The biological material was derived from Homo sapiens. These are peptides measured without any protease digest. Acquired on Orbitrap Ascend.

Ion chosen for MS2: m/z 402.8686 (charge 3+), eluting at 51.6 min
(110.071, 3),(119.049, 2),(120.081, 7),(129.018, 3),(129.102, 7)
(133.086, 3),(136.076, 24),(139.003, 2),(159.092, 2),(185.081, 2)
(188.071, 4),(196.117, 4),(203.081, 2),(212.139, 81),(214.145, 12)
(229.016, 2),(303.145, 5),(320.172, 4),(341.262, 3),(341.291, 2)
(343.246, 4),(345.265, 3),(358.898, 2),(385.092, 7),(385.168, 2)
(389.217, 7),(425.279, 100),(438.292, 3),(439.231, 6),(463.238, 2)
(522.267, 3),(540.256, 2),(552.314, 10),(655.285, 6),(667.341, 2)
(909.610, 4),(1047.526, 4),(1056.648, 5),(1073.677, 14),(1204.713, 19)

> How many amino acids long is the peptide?
Residue count: 9.

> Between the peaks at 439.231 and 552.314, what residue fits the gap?
Taking the difference yields 113.083, in agreement with leucine or isoleucine (L/I), residue mass 113.084.

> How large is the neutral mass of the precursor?
From (m/z − 1.00728) × 3 we get 1205.584 Da.

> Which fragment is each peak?
ion	m/z
y3 +RTY	439.231
y4 +I	552.314
y5 +D	667.341
y8++ +RYG	522.267
b2 +YR	320.172
b4 +YG	540.256
b5 +D	655.285
b2-NH3	303.145
Imm-Y	136.076

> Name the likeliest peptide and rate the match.
YRYGDIRTY
P(correct): 0.99

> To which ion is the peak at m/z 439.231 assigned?
Identity of m/z 439.231: y3 - the last 3 residues (RTY), charge 1+.